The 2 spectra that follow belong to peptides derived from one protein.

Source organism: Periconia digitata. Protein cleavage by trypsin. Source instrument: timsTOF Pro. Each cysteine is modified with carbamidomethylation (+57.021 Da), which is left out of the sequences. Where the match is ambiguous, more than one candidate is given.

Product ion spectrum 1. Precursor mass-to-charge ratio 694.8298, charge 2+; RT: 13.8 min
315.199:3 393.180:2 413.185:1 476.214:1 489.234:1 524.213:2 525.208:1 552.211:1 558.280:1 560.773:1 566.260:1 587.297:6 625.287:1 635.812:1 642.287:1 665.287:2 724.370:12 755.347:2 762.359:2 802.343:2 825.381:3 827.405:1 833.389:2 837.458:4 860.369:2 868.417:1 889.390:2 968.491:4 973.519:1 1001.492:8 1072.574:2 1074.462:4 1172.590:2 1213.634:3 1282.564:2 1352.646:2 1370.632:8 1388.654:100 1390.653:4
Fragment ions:
1388.654  p
724.370  y7
837.458  y8
1074.462  b10
968.491  y9
315.199  y3
1172.590  y11
889.390  b8
524.213  a5
665.287  b6
802.343  b7
552.211  b5
558.280  y10++
Top candidate: TDGFMIHSGQPAK
How sure: 99%

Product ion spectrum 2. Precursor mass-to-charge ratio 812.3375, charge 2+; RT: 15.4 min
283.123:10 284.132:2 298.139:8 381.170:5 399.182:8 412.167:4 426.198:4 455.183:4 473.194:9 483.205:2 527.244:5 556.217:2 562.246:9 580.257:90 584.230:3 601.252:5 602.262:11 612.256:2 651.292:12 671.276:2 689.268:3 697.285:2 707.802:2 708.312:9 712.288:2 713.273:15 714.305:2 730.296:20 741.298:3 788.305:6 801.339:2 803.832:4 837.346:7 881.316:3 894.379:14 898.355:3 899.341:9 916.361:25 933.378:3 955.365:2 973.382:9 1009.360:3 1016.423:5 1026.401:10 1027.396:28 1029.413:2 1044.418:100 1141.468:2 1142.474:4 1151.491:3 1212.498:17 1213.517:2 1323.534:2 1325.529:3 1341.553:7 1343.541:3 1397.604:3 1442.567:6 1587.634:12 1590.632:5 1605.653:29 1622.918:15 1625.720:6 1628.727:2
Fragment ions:
1044.418  b10
580.257  y5
1027.396  b10-NH3
916.361  b8
730.296  b6
1212.498  b12
713.273  b6-NH3
894.379  y9
651.292  y6
283.123  y2
1026.401  b10-H2O
973.382  b9
473.194  b4
899.341  b8-NH3
562.246  y5-H2O
708.312  y7
399.182  int. PAET
298.139  int. PAE
1341.553  b13
837.346  y8
1442.567  b14
1016.423  a10
601.252  b5
803.832  p-NH3++
412.167  y3
455.183  b4-H2O
584.230  b5-NH3
1151.491  y11
898.355  b8-H2O
1141.468  b11
712.288  b6-H2O
1323.534  b13-H2O
483.205  y4
955.365  b9-H2O
Top candidate: QSEQQEGEGAPAETY
How sure: 99%

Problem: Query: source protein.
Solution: 40S ribosomal protein S3 (PDIGIT_LOCUS6129, A0A9W4XIP6).

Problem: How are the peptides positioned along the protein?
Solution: TDGFMIHSGQPAK (156-168), QSEQQEGEGAPAETY (246-260).

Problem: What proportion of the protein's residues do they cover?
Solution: That is 28 of 263 residues, so 11%.